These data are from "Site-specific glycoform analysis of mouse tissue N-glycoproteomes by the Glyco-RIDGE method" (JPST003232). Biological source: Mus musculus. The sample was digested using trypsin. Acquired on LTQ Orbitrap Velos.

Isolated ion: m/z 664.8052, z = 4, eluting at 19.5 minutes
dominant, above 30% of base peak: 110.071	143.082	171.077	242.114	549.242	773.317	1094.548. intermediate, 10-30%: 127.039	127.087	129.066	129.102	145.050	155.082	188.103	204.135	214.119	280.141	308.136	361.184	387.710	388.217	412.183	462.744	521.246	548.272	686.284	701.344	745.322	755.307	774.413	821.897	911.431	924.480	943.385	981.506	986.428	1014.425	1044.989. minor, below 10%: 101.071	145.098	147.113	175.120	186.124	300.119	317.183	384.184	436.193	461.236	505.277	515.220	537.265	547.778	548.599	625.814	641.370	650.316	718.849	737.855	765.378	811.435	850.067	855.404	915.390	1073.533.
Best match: GDRGENGSP[+15.9949]GAP[+15.9949]GAP[+15.9949]GHP[+15.9949]GP[+15.9949]P[+15.9949]GPVGPSGK 65%; or something unlisted 35%
Measured neutral mass: 2655.192 Da
Explained peaks: imm H 110.071, y1-H2O 129.102, y1 147.113, y2-H2O 186.124, y2 204.135, y5-H2O 2+ 214.119, int P[+15.9949]GA 242.114, int P[+15.9949]GH 308.136, y4 388.217, int P[+15.9949]GAP[+15.9949]G 412.183, y10 2+ 462.744, b5 515.220, int P[+15.9949]P[+15.9949]GPVG 537.265, y12 2+ 547.778, y18 3+ 548.272, int P[+15.9949]GAP[+15.9949]GH 549.242, y7 641.370, b7 686.284, y15 2+ 701.344, a8 745.322, b8-H2O 755.307, y17 2+ 765.378, b8 773.317, y9 811.435, y18 2+ 821.897, a10 915.390, y10 924.480, b10 943.385, y11 981.506, a11 986.428, b11 1014.425, y12 1094.548